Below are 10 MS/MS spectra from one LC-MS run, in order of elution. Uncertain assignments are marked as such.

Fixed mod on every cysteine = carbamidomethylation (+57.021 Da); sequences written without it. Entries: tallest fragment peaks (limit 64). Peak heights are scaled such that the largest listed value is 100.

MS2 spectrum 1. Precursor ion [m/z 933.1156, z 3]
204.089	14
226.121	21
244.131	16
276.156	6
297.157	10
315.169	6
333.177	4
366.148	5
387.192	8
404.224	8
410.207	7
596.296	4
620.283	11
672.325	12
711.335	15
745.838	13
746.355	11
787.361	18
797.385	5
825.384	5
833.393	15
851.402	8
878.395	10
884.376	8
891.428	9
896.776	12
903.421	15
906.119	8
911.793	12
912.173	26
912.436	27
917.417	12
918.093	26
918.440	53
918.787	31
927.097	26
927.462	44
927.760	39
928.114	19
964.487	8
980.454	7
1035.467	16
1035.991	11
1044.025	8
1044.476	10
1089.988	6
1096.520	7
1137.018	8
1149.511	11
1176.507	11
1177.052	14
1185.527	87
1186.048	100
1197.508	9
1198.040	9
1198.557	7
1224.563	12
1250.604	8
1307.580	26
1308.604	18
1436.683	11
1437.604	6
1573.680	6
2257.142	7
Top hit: [+42.0106]-AADKPADQGAEKHEGTGQSSGITDQEK [highly likely, 90%]
Modifications: acetylation on the N-terminus
Elemental formula: C113H181N35O48
Precursor mass error: +16.1 ppm
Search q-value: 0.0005
Source protein: CCR4-NOT transcription complex subunit 10 (CNOT10, Q9H9A5)
Species: Homo sapiens
Fragment annotation:
ion	m/z
y2	276.156
y3-17	387.192
b4-18	410.207
b6	596.296
y5	620.283
b13-18^2+	672.325
b7	711.335
b14^2+	745.838
y15^2+	787.361
y24^3+	833.393
y16^2+	851.402
b9-18	878.395
b18^2+	917.417
parent-18^3+	927.097
y20-17^2+	1035.467
y22^2+	1137.018
y23-17^2+	1177.052
y23^2+	1185.527
b12	1224.563
y12	1250.604
y15	1573.680

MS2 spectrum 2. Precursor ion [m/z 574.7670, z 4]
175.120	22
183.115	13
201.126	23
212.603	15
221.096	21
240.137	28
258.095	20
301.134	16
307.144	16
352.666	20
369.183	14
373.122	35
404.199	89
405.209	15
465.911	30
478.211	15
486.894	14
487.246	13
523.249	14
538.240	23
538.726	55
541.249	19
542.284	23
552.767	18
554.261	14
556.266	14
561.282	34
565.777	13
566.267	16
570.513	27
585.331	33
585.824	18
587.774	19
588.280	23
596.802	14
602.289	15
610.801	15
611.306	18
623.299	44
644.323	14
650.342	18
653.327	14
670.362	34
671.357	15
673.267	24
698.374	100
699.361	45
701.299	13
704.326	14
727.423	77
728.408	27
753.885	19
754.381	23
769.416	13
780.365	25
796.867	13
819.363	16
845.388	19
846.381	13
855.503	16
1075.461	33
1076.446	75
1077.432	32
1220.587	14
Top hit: KEEVGTPHQDVPCDYHPCK [highly likely, 90%]
Modifications: only the fixed ones
Elemental formula: C97H146N28O33S2
Precursor mass error: +14.8 ppm
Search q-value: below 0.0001
Source protein: Leucine-rich repeat neuronal protein 4 (LRRN4, Q8WUT4)
Species: Homo sapiens
Fragment annotation:
ion	m/z
b2-18	240.137
y2	307.144
y5^2+	352.666
b3-18	369.183
int. PCD	373.122
y3	404.199
y4-18	523.249
y8^2+	538.726
y4	541.249
parent-17^4+	570.513
b11-17^2+	602.289
b11^2+	610.801
b11^2+ 13C	611.306
b6	644.323
y5	704.326
b14^2+	796.867
y6	819.363
b18^2+	1075.461
y8	1076.446
b11	1220.587

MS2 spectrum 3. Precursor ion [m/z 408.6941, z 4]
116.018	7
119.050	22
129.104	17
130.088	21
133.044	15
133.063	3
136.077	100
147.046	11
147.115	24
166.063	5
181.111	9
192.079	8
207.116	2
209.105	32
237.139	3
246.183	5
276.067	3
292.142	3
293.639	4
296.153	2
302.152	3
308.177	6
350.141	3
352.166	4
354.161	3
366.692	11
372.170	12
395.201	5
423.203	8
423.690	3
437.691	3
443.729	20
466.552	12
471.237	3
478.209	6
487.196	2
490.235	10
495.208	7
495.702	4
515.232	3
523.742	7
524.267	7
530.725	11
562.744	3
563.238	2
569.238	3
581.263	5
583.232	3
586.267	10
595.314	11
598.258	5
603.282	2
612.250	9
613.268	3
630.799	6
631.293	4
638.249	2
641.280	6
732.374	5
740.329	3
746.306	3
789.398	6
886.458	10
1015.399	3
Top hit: HIGYDDSSKGFDYK [highly likely, 90%]
Modifications: none
Elemental formula: C73H102N18O25
Precursor mass error: +12.8 ppm
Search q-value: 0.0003
Source protein: S-adenosylmethionine synthase isoform type-2 (MAT2A, P31153)
Species: Homo sapiens
Fragment annotation:
ion	m/z
y1-18	129.104
y1-17	130.088
imm Y	136.077
y1	147.115
b5^2+	293.639
b3	308.177
b10^3+	354.161
b4	471.237
y9-17^2+	515.232
y9^2+	523.742
y10^2+	581.263
b5	586.267

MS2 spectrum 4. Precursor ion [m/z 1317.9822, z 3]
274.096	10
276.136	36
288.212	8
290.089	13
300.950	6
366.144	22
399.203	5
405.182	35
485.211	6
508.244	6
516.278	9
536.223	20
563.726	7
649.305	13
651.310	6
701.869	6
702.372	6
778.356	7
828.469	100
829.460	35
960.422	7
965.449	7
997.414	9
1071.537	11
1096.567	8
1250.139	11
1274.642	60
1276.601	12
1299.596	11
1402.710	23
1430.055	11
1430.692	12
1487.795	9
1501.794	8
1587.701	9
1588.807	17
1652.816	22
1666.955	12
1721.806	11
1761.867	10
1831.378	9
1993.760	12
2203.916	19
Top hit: FQEMIETTLDMDQVENHEFLVKPSFDPNLSELR [highly likely, 90%]
Modifications: none
Elemental formula: C174H267N43O58S2
Precursor mass error: +13.7 ppm
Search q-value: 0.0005
Source protein: DNA mismatch repair protein Msh2 (MSH2, P43246)
Species: Homo sapiens
Fragment annotation:
ion	m/z
b2	276.136
b3	405.182
b4	536.223
b5	649.305
y12^2+	701.869
y12^2+ 13C	702.372
b6	778.356
y7	828.469
y18^2+	1071.537
y11	1274.642
y12	1402.710
y13	1501.794

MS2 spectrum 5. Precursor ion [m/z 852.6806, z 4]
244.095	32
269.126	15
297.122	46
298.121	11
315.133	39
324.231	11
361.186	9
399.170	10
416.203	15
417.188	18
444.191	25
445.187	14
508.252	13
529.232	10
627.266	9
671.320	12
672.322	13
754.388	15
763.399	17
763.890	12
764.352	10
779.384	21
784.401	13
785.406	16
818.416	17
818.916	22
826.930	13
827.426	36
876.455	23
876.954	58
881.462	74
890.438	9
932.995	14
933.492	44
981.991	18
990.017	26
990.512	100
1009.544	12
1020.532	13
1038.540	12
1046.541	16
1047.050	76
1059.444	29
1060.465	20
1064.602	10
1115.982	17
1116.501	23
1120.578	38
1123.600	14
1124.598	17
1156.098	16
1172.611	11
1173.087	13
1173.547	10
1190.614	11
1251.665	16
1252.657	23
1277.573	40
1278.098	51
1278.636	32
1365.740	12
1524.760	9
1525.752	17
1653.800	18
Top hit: VIDGQDLLPLLLGTAQHSDHEFLMHYCER [about even, 60%]
Fragment annotation:
ion	m/z
y4	627.266
b9-18	933.492
y17^2+	1059.444
b10	1064.602
y18^2+	1115.982

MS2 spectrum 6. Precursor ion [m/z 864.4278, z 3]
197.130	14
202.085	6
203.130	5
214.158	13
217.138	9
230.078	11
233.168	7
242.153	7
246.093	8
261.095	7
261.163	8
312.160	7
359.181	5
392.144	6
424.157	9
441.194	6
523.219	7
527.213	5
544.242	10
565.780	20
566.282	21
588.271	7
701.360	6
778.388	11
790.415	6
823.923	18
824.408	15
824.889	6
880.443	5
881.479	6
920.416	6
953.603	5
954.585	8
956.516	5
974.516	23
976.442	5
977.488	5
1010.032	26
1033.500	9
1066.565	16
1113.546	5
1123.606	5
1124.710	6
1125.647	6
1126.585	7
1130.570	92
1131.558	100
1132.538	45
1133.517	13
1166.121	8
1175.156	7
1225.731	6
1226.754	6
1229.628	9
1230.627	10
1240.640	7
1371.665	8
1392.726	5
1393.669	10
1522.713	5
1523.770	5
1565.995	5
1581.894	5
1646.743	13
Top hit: MLPVDEFLPIMFDQHPNEQYK [about even, 60%]
Fragment annotation:
ion	m/z
a2	217.138
y6	778.388
y14^2+	880.443
b19-18^2+	1132.538
y13	1646.743

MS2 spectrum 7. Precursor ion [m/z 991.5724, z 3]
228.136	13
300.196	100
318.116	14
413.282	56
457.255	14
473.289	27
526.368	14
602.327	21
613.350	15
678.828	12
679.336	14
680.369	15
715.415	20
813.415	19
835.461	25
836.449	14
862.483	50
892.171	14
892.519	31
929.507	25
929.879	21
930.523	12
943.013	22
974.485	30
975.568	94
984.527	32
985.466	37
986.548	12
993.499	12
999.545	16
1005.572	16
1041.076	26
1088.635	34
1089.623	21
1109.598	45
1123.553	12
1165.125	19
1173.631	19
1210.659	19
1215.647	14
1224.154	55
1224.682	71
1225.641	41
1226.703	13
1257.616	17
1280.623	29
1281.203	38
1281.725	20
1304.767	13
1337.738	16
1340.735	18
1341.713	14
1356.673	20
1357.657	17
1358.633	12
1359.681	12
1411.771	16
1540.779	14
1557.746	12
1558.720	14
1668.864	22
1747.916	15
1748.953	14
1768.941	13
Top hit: SVLLITQHLSLVEQADHILFLEGGAIR [almost certain, 99%]
Modifications: none
Elemental formula: C135H222N36O39
Precursor mass error: +15.4 ppm
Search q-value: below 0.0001
Source protein: Antigen peptide transporter 1 (TAP1, Q03518)
Species: Homo sapiens
Fragment annotation:
ion	m/z
b3	300.196
b4	413.282
y5	473.289
b5	526.368
y6	602.327
y11^2+	613.350
y7	715.415
y8	862.483
b8	892.519
b17^2+	943.013
y9	975.568
y18^2+	984.527
b18^2+	999.545
y19^2+	1041.076
y10	1088.635
y20^2+	1109.598
y21-17^2+	1165.125
y21^2+	1173.631
y22-17^2+	1215.647
y22^2+	1224.154
y12	1340.735
y13	1411.771
y15	1668.864

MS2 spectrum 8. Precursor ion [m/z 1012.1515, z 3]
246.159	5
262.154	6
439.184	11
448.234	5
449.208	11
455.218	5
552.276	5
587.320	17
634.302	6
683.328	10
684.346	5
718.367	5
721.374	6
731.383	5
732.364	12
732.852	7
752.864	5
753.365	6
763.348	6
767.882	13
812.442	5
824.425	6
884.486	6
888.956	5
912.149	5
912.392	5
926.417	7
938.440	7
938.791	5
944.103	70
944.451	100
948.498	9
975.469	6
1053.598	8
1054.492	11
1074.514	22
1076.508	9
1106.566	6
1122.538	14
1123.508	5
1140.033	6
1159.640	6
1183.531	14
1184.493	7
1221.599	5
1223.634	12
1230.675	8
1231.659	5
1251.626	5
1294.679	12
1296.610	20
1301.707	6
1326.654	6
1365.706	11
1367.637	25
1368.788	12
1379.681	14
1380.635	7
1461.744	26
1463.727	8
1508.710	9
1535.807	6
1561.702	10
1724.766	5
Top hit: GFPPEDLMPLAAAYGHALEQYEGESWR [highly likely, 90%]
Modifications: none
Elemental formula: C138H196N34O42S
Precursor mass error: +11.8 ppm
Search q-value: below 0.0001
Source protein: Endoplasmic reticulum protein SC65 (P3H4, Q92791)
Species: Homo sapiens
Fragment annotation:
ion	m/z
y3	448.234
y5	634.302
y12^2+	752.864
y12^2+ 13C	753.365
y6	763.348
y7	926.417
y19^2+	1074.514
y20^2+	1140.033
y9	1183.531
b12-18	1221.599
y10	1296.610
y11	1367.637
y13	1561.702
y14	1724.766

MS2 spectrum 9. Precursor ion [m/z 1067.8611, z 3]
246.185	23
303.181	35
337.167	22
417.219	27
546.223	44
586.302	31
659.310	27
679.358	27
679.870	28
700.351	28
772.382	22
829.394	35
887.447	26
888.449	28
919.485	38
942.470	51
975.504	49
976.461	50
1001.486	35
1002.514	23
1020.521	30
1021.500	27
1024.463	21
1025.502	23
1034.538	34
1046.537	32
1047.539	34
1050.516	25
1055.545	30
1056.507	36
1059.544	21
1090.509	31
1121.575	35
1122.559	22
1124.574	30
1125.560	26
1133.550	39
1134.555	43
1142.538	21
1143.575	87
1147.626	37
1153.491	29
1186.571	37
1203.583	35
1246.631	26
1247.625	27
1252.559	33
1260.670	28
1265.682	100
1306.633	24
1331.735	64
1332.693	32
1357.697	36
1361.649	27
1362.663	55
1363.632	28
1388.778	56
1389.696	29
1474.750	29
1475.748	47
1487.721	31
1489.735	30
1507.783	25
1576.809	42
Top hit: AQHSENDLEEVGKTENCIIDCLVAMVVK [highly likely, 90%]
Modifications: only the fixed ones
Elemental formula: C133H221N37O48S3
Precursor mass error: +14.4 ppm
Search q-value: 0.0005
Source protein: HEAT repeat-containing protein 1 (HEATR1, Q9H583)
Species: Homo sapiens
Fragment annotation:
ion	m/z
y2	246.185
b3	337.167
y17^2+	975.504
y26^3+	1001.486
b9	1024.463
y9	1034.538
y10	1147.626
b10	1153.491
b11	1252.559
b24^2+	1363.632
y24^2+	1389.696

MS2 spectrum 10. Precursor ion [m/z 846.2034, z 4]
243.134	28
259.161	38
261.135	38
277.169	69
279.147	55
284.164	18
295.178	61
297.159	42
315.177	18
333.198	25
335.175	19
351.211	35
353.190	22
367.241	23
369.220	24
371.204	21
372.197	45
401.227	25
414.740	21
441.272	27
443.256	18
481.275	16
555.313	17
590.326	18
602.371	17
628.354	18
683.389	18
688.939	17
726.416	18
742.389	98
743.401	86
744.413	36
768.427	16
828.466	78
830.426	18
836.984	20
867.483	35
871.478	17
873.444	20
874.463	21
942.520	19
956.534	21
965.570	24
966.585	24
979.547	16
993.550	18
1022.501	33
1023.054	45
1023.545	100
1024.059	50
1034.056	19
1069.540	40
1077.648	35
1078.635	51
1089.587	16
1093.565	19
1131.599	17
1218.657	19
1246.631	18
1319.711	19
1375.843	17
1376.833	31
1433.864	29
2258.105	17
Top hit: GPNLVESAVPEMIPPTLFGLTEFNPEIQVSR [about even, 60%]
Fragment annotation:
ion	m/z
y7^2+	414.740
b5	481.275
y5	602.371
y7	828.466
b9	867.483
y8	942.520
y18^2+	1023.054
y9	1089.587
b11	1093.565
b13-18	1319.711

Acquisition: organism=Homo sapiens. Experimental condition: strain: HK-2; material: cells. Cleaved with trypsin. Fragment spectra were generated by HCD and measured on Q Exactive.